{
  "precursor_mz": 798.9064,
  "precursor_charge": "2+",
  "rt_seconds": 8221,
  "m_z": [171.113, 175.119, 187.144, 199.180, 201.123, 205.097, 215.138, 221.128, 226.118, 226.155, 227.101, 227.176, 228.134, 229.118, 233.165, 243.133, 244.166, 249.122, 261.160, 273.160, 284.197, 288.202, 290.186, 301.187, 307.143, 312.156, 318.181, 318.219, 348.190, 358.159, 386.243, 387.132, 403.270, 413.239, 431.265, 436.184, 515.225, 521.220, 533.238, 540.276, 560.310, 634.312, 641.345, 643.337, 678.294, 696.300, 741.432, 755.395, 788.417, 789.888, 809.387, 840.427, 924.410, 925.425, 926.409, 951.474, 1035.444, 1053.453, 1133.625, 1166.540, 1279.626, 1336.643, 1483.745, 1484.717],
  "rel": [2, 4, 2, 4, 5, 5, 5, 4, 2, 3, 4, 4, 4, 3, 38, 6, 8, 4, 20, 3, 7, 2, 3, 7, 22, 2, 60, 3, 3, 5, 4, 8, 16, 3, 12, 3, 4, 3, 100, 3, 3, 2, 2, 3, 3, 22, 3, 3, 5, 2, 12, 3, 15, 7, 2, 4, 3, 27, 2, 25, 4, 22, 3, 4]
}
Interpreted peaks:
GL internal 171.11
LL-28 internal 199.18
DL-28 internal 201.12
FG internal 205.10
LE-28 internal 215.14
PE internal 227.10
LL internal 227.18
DL internal 229.12
a2 233.17
LE internal 243.13
b2 261.16
GLL internal 284.20
a3 290.19
y2 307.14
b3 318.18
LED internal 358.16
PEC(cam) internal 387.13
a4 403.27
GLLE internal 413.24
b4 431.27
y3 436.18
y4-18 515.23
EDLY internal 521.22
y4 533.24
y5-18 678.29
y5 696.30
b7 788.42
y6 809.39
y7 924.41
y8-18 1035.44
y8 1053.45
y9 1166.54
y10 1279.63
y11 1336.64
Peptide: IFGLLEDLYPEC(cam)K, 0.99
PTMs: carbamidomethylation on C12 | Formula: C74H113N15O22S | Calculated monoisotopic mass: 1595.7905 Da | Matched intensity: 82% | Backbone bonds with an ion: 10 of 12 | Protein: Cysteine--tRNA ligase (cysS, O67163) | Residues: 415-427 | Neutral mass: 1595.798 Da

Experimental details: Species of origin: Aquifex aeolicus. The sample: strain: VF5; material: cells; medium: SME mineral medium with H2/CO2 and thiosulfate; time: late exponential phase; extract: soluble fraction. enzyme=trypsin. Acquisition: HCD on Q Exactive.